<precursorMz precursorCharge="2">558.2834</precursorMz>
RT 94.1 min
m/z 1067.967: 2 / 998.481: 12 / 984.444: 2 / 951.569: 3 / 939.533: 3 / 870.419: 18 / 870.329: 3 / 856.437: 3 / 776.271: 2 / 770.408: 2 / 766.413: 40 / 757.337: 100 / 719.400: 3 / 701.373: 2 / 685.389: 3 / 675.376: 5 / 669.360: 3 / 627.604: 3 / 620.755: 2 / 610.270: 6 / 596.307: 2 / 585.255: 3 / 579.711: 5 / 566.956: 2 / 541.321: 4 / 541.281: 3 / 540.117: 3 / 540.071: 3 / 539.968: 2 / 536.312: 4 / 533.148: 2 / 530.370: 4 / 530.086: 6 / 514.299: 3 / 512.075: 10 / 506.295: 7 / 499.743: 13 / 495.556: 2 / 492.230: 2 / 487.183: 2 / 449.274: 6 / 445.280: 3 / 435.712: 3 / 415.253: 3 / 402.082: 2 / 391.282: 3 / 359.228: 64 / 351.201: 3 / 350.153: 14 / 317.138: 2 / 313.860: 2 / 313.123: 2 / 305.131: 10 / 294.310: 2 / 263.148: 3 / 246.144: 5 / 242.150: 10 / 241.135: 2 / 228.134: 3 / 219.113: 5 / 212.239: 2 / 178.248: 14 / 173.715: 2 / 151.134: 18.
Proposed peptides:
1. FAMPYFIQV, probability 0.99
PTMs: none; Elemental formula: C56H78N10O12S; Backbone bonds with an ion: 7 of 8; Protein: Clathrin heavy chain 1 (CLTC, Q00610); Protein positions: 1594-1602; Species: Homo sapiens
Peak identities:
- b2, 219.113
- y2-H2O, 228.134
- int. IQ, 242.150
- y2, 246.144
- b3, 350.153
- y3, 359.228
- y4, 506.295
- b5, 610.270
- y5, 669.360
- b6, 757.337
- y6, 766.413
- b7, 870.419
- b8, 998.481

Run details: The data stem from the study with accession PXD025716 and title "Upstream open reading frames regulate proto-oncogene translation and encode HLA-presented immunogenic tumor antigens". The sample was sourced from Homo sapiens. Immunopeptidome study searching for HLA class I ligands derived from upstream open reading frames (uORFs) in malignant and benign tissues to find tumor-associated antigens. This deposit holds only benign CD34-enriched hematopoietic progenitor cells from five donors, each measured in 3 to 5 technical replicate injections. Sample details: material: CD34-enriched hematopoietic progenitor cells from mobilized blood; clinical group: benign (no hematological malignancy); extract: HLA class I peptides (W6/32 immunoaffinity); method: nano-LC-MS/MS, Orbitrap Fusion Lumos, CID, positive. Peptides analyzed as is, no protease digest. The technique used to fragment the peptides was CID.